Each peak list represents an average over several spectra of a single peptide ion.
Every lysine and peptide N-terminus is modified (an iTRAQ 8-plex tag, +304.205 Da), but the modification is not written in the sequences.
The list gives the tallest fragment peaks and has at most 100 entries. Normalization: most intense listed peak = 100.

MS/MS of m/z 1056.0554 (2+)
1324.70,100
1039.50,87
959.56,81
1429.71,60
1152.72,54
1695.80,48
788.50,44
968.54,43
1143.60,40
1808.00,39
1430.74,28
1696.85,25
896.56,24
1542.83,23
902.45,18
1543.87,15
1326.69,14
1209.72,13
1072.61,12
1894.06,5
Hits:
- TYLSQAALGDANADAIGR (90%)
Modified residues: only the fixed ones | Matched intensity: 84% | Bonds covered: 8 of 17 | Protein: Ribulose bisphosphate carboxylase/oxygenase activase, chloroplastic (RCA, P10896) | Position in protein: 415-432 | Residues whose order the peaks leave open: T1-Y2, S4-A6, A11-D14, A15-R18
Ions assigned: 1324.70 -> b10 | 1039.50 -> b7 | 959.56 -> y10 | 1429.71 -> y15 | 1152.72 -> b8 | 1695.80 -> b14 | 968.54 -> b6 | 1143.60 -> y12 | 1430.74 -> y15 M+1 | 1696.85 -> b14 M+1 | 1542.83 -> y16 | 902.45 -> y9 | 1543.87 -> y16 M+1 | 1209.72 -> b9 | 1072.61 -> y11

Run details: Sample organism: Arabidopsis thaliana. Method used for fragmentation: CID. MS2 resolution: low (0.5 m/z tolerance).